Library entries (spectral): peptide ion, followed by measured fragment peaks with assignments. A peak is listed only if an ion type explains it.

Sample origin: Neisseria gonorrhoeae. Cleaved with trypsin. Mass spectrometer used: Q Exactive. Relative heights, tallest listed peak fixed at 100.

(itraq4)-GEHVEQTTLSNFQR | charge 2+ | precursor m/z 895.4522
110.070 8 (imm H)
120.081 3 (imm F)
174.136 4 (a_1)
175.119 11 (y_1)
202.131 7 (b_1)
209.140 5 (internal HV-CO)
237.134 3 (internal HV)
267.108 3 (internal EH)
286.150 4 (y_2-NH3)
303.178 15 (y_2)
331.173 27 (b_2)
348.166 3 (internal EHV-H2O)
366.177 2 (internal EHV)
433.218 3 (y_3-NH3)
440.238 40 (a_3)
468.233 71 (b_3)
539.306 15 (a_4)
547.262 4 (y_4-NH3)
564.286 4 (y_4)
567.301 23 (b_4)
634.290 2 (y_5-NH3)
651.320 12 (y_5)
696.344 20 (b_5)
764.402 9 (y_6)
824.399 11 (b_6)
865.454 17 (y_7)
966.502 27 (y_8)
1008.484 5 (b_8-H2O)
1077.528 9 (y_9-NH3)
1094.560 40 (y_9)
1205.590 15 (y_10-H2O)
1223.601 100 (y_10)
1304.650 2 (y_11-H2O)
1322.673 48 (y_11)
1459.724 19 (y_12)
1588.765 7 (y_13)
Confidence in the match: almost certain